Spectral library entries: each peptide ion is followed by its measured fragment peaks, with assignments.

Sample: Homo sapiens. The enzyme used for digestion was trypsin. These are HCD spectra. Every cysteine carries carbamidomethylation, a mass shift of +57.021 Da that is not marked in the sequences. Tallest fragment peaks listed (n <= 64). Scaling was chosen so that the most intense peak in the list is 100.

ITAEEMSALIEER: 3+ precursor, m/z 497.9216
111.05 ... 7
120.08 ... 9
122.08 ... 6
129.06 ... 6
129.10 ... 9
156.51 ... 8
158.09 ... 7 [y1-NH3]
172.44 ... 7
173.09 ... 10 [internal-TA]
175.12 ... 18 [y1]
187.15 ... 16 [a2]
196.97 ... 9
250.99 ... 23
261.87 ... 8
272.86 ... 8
286.15 ... 9
304.16 ... 41 [y2]
324.81 ... 9
371.00 ... 12
377.63 ... 10
389.93 ... 10
433.21 ... 65 [y3]
479.83 ... 23
546.29 ... 100 [y4]
659.38 ... 45 [y5]
730.42 ... 40 [y6]
817.46 ... 14 [y7]
839.05 ... 13
1448.24 ... 13
Confidence: 99%

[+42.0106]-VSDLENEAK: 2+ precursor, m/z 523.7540
110.07 ... 12
114.09 ... 100 [a1]
120.08 ... 6
129.10 ... 21 [y1-H2O]
130.09 ... 8 [y1-NH3]
136.08 ... 23
141.10 ... 6
147.11 ... 16 [y1]
155.08 ... 5
155.12 ... 11
157.13 ... 6
158.09 ... 5
171.08 ... 5
173.13 ... 8
175.12 ... 25
183.11 ... 16
185.13 ... 8
193.10 ... 5
195.09 ... 5
201.12 ... 39 [a2]
211.11 ... 13 [b2-H2O]
215.14 ... 6 [internal-LE-CO]
218.15 ... 18 [y2]
226.08 ... 6 [internal-EN-H2O]
229.12 ... 16 [b2]
238.12 ... 6
242.15 ... 19
243.13 ... 5 [internal-LE]
244.09 ... 12 [internal-EN]
255.15 ... 6
270.14 ... 7
326.13 ... 8 [b3-H2O]
329.18 ... 6 [y3-H2O]
344.14 ... 14 [b3]
347.19 ... 9 [y3]
355.13 ... 6 [internal-ENE-H2O]
357.18 ... 7 [internal-LEN]
367.18 ... 7
373.14 ... 6 [internal-ENE]
379.71 ... 7
399.20 ... 6
416.23 ... 7
444.21 ... 5 [y4-NH3]
461.23 ... 26 [y4]
465.25 ... 6
572.27 ... 6 [y5-H2O]
590.28 ... 21 [y5]
590.33 ... 13
601.24 ... 9
620.32 ... 5
641.34 ... 5
661.36 ... 10
688.28 ... 7
703.36 ... 25 [y6]
733.36 ... 36
754.42 ... 5
758.42 ... 13
782.27 ... 5
818.39 ... 41 [y7]
845.45 ... 9
861.42 ... 13
887.41 ... 5 [y8-H2O]
905.42 ... 38 [y8]
932.47 ... 13
Confidence: 99%

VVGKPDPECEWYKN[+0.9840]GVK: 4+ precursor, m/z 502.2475
101.07 ... 10
102.06 ... 9 [immonium E]
110.07 ... 4
120.08 ... 15
124.04 ... 3
129.10 ... 100 [y1-H2O]
130.06 ... 4
130.09 ... 12 [y1-NH3]
136.08 ... 14 [immonium Y]
141.07 ... 12
141.10 ... 3
143.12 ... 5
147.11 ... 19 [y1]
157.10 ... 4
157.13 ... 7
159.08 ... 16
159.09 ... 6 [immonium W]
159.11 ... 4
169.10 ... 3
171.11 ... 4
171.15 ... 30 [a2]
173.13 ... 3
175.12 ... 9
183.11 ... 3
185.09 ... 6
185.13 ... 6
185.16 ... 4
186.12 ... 27
187.07 ... 12
197.13 ... 3
199.11 ... 4
199.14 ... 6 [b2]
200.10 ... 4
201.12 ... 5
213.09 ... 7
227.10 ... 4
246.16 ... 3
260.20 ... 6
270.12 ... 3
303.20 ... 9 [y3]
313.19 ... 6
400.71 ... 6
409.22 ... 3
418.23 ... 9 [y4]
464.19 ... 6
492.72 ... 14
541.58 ... 3 [y13+++]
546.33 ... 3 [y5]
577.27 ... 6
601.82 ... 7
602.33 ... 15
636.30 ... 4 [y16+++]
658.37 ... 7
658.87 ... 28
676.86 ... 5
687.31 ... 3
688.31 ... 5
690.36 ... 9
705.82 ... 23 [y11++]
709.39 ... 3 [y6]
763.33 ... 3 [y12++]
811.86 ... 16 [y13++]
818.42 ... 5
889.45 ... 4
Confidence: 99%